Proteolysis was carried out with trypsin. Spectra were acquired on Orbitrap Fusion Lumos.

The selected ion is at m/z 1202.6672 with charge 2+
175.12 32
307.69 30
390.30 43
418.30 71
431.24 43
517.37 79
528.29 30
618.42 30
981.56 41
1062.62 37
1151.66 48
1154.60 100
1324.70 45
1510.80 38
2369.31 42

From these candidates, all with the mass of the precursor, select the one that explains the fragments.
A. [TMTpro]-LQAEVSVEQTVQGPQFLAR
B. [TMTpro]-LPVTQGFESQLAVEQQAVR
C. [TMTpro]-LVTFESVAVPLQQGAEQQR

(C)
b and y ions matched in the spectrum: 2 for A, 2 for B and 10 for C.

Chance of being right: 0.99
Annotated peaks:
y1: 175.12
a1: 390.30
b1: 418.30
y3: 431.24
b2: 517.37
b3: 618.42
b6: 981.56
b7-H2O: 1062.62
b8: 1151.66
y10: 1154.60
y12: 1324.70
y14: 1510.80